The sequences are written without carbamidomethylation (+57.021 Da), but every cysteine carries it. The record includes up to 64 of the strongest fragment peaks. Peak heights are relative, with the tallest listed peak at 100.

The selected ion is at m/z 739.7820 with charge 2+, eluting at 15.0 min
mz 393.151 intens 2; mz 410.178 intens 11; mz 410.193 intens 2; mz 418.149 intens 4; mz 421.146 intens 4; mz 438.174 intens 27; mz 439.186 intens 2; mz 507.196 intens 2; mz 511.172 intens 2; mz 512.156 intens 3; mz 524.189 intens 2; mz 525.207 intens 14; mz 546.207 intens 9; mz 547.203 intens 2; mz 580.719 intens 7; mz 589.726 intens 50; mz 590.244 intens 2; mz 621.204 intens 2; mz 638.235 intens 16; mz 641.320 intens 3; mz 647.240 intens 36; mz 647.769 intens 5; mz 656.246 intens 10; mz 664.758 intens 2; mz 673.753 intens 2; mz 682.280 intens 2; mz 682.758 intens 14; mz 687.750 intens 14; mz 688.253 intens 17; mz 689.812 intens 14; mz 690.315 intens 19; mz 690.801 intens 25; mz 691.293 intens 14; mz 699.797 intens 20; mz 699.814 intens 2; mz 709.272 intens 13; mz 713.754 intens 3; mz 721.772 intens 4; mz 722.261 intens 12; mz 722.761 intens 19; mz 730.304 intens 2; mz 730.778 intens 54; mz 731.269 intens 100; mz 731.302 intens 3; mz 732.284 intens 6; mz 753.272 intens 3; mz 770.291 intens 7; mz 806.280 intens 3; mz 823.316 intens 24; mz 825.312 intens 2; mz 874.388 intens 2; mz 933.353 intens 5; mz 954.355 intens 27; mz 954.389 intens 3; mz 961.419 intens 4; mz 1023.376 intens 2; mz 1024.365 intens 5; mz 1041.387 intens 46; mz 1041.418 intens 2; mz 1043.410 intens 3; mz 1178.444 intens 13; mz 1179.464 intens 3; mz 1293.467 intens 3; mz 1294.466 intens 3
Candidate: NADHSMNYQY[Phospho]R (0.99)
Modified residues: phosphorylation on Y10 | Theoretical neutral mass: 1477.5446 Da | Precursor mass error: +3.3 ppm | Bonds covered: 9 of 10 | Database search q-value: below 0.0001 | Protein match: Interleukin enhancer-binding factor 3 (ILF3, Q12906) | Taxon: Homo sapiens | Observed mass: 1477.549 Da | Order not fixed by the main ion series: Y10-R11
Fragment annotation: precursor-NH3++ 731.269 | precursor-H2O++ 730.778 | y8++ 589.726 | y7 1041.387 | y9++ 647.240 | y6 954.355 | b4 438.174 | y5 823.316 | b6-H2O 638.235 | b5 525.207 | y10++ 682.758 | y4 709.272 | y8 1178.444 | a4 410.178 | b6 656.246 | y3 546.207 | b7 770.291 | y8-H2O++ 580.719 | b8 933.353 | y7-NH3 1024.365 | y2 418.149 | b4-NH3 421.146 | y9 13C 1294.466 | y5-NH3 806.280 | b9-H2O 1043.410 | y9 1293.467 | b5-H2O 507.196 | y10-H2O++ 673.753 | y7-H2O 1023.376

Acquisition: The sample material stems from Homo sapiens. Conditions of this sample: strain: HEK293T; material: cell lysate; extract: TiO2 phosphopeptide enrichment. Peptides were produced with trypsin as the protease.